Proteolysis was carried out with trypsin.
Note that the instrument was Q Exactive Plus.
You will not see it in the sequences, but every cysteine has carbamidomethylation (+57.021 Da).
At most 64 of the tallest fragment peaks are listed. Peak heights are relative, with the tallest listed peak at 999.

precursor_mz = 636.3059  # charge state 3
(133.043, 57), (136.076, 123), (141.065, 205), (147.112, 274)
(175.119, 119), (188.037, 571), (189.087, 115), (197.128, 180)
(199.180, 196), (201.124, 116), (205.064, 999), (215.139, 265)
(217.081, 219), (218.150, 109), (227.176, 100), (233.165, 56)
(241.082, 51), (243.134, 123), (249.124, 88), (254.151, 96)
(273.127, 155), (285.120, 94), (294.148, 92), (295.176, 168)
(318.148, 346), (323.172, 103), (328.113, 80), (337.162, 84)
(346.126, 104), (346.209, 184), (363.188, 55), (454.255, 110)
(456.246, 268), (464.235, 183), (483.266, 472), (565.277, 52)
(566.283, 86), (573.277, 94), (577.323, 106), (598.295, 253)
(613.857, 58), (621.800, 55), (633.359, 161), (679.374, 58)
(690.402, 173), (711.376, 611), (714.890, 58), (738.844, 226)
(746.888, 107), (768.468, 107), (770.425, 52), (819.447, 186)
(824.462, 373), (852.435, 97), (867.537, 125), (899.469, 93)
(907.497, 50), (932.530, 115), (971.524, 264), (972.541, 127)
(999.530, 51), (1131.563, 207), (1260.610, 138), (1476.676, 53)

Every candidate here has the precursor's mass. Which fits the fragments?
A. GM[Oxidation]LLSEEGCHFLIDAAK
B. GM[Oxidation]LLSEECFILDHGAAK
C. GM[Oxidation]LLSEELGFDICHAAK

(B)
Matched b and y ions: 9 for A, 15 for B and 9 for C.

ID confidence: secure, 99%
Peak identities:
205.064,b2
711.376,y7
483.266,y5
824.462,y8
318.148,b3
147.112,y1
971.524,y9
598.295,y6
738.844,y13^2
217.081,internal SE
1131.563,y10
141.065,b2-64
199.180,internal LL-28
346.209,y4
1260.610,y11
201.124,y2-17
189.087,internal SE-28
218.150,y2
346.126,internal SEE
227.176,internal LL
254.151,b3-64
566.283,y10^2
337.162,internal HGAA
328.113,internal SEE-18
133.043,C(cam) immonium
621.800,y11-18^2
1476.676,y13